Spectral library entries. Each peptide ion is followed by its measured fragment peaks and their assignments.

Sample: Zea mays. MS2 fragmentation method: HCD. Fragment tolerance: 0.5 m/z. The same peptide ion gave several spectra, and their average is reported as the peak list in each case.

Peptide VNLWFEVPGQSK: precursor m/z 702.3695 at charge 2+
159.1; 0.102 Imm-W
197.1; 0.075 b2-NH3
234.2; 0.041 y2
327.3; 0.194 b3
352.2; 0.020
419.3; 0.048 y4
429.4; 0.016
498.3; 0.089 y5-H2O
499.3; 0.047
513.4; 0.054 b4
516.4; 1.000 y5
576.5; 0.014
597.4; 0.018 y6-H2O
615.4; 0.186 y6
616.4; 0.039 y6 isotope
660.5; 0.023 b5
690.4; 0.012
744.5; 0.155 y7
772.5; 0.011 b6-NH3
789.5; 0.016 b6
873.6; 0.013 y8-H2O
891.5; 0.409 y8
1077.6; 0.205 y9
1078.6; 0.079 y9 isotope
1190.7; 0.047 y10
Reliability: 0.99

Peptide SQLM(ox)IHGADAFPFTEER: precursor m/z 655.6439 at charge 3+
129.5; 0.077
136.0; 0.325
137.1; 0.086
147.1; 0.074
175.2; 0.130 y1
181.1; 0.077
185.1; 0.074
199.2; 0.084 b2-NH3
216.2; 0.136 b2
217.2; 0.119
276.2; 0.096
304.2; 0.152 y2
389.9; 0.219 y6^2+
405.3; 0.101
534.3; 0.231 y4
568.4; 0.102
592.5; 0.077
627.5; 0.311
639.4; 0.092
641.6; 0.084
681.4; 0.321 y5
682.4; 0.078 y5 isotope
706.6; 0.161
754.4; 0.166
778.5; 1.000 y6
779.5; 0.275 y6 isotope
787.8; 0.111
788.6; 0.090
843.7; 0.079
844.6; 0.073
875.6; 0.117 y15^2+
876.5; 0.126
877.6; 0.167
925.6; 0.075 y7
969.6; 0.080 b9
976.6; 0.077
1040.6; 0.200 b10
1041.6; 0.077 b10 isotope
1187.6; 0.099 b11
1239.6; 0.099 y11
Reliability: 0.99

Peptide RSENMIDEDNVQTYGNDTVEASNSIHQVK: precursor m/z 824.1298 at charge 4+
266.2; 0.103
374.3; 0.134 y3
450.3; 0.102
487.3; 0.240 b4
512.4; 0.106
573.3; 0.108
590.4; 0.154 a5
618.4; 0.582 b5
619.4; 0.158 b5 isotope
711.6; 0.189 y6
731.5; 0.812 b6
733.4; 0.122
758.6; 0.092
800.2; 0.583 y15^2+
846.5; 0.646 b7
847.5; 0.227 b7 isotope
881.7; 0.521 y16^2+
912.6; 0.422 y8
913.6; 0.214 y8 isotope
923.3; 0.149
932.2; 0.587 y17^2+
933.2; 0.188
979.6; 0.094
983.6; 0.528 y9
984.6; 0.199 y9 isotope
987.4; 0.600
996.3; 0.305 y18^2+
1090.5; 0.595 b9
1094.6; 0.129
1112.6; 0.653 y10
1113.7; 0.290 y10 isotope
1187.5; 0.125 b10-NH3
1204.5; 1.000 b10
1205.6; 0.526 b10 isotope
1211.7; 0.225 y11
1212.7; 0.120 y11 isotope
1275.6; 0.193 a11
1303.7; 0.303 b11
1312.8; 0.152 y12
1598.9; 0.094 y15
Reliability: 0.99

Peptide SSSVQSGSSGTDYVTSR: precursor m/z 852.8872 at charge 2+
147.2; 0.135 a2
199.1; 0.049
245.1; 0.062
298.2; 0.049
315.2; 0.210
343.2; 0.298 b4-H2O
363.3; 0.229 y3
462.4; 0.131 y4
489.3; 0.197 b5
491.3; 0.114
496.3; 0.079
509.4; 0.089
567.3; 0.099
625.4; 0.413 y5
626.4; 0.151 y5 isotope
664.1; 0.181 y13-H2O^2+
668.3; 0.079
740.5; 0.117 y6
778.5; 0.117
822.5; 0.051
880.5; 0.063 y8-H2O
898.5; 0.298 y8
985.6; 0.312 y9
986.5; 0.124 y9 isotope
1054.5; 0.042 y10-H2O
1072.6; 0.244 y10
1129.6; 0.635 y11
1130.6; 0.219 y11 isotope
1216.6; 1.000 y12
1309.6; 0.046
1326.7; 0.090 y13-H2O
1327.7; 0.249 y13-NH3
1328.6; 0.076 y13-NH3 isotope
1344.7; 0.378 y13
1345.7; 0.172 y13 isotope
Reliability: 0.99